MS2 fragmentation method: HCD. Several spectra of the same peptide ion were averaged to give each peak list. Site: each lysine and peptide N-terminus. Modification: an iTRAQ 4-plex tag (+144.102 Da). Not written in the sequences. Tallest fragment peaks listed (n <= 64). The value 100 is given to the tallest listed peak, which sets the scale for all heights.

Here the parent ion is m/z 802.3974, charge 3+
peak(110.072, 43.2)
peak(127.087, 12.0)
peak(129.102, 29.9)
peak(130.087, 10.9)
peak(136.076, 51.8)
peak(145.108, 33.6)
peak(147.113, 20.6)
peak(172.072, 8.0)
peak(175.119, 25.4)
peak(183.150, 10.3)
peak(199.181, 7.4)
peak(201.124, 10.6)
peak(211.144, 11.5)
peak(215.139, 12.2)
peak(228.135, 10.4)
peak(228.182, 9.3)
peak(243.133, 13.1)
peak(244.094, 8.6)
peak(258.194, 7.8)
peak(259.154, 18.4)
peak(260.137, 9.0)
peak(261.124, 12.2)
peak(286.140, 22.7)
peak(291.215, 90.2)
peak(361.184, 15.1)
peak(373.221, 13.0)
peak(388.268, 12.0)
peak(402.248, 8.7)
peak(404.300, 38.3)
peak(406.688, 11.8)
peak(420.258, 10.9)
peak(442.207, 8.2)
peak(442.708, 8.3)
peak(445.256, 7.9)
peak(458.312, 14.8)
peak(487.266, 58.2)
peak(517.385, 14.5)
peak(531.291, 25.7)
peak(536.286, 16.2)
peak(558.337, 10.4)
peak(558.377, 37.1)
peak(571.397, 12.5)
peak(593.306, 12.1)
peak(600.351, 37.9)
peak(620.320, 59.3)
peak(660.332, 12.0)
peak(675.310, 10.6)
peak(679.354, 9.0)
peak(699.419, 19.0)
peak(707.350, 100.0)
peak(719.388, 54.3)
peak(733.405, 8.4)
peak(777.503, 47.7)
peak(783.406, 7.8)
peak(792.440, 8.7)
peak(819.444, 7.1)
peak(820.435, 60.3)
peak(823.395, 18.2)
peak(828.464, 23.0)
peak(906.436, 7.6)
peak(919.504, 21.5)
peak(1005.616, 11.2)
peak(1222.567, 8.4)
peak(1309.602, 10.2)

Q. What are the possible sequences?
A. DLYGNIVLSGGTTM(ox)YEGIGER (very high, 99%)

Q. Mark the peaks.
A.
707.350	b5
820.435	b6
136.076	imm(Y)
145.108	tag ion
531.291	y5
175.119	y1
919.504	b7
823.395	y7
536.286	b3
361.184	y3
373.221	b2
593.306	b4
660.332	y6
228.135	internal GIG
1309.602	y13-CH4SO
679.354	a5
260.137	b1
792.440	a6
1222.567	y12-CH4SO
906.436	y8-CH4SO

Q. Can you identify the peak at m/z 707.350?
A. The peak at m/z 707.350 is b5: the first 5 residues (DLYGN), charge 1+.

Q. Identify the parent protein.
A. Actin-1 (ACT1, Q8I4X0), residues 293 to 313.

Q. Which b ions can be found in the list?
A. b1, b2, b3, b4, b5, b6 and b7.

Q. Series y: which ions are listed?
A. y1, y3, y5, y6 and y7.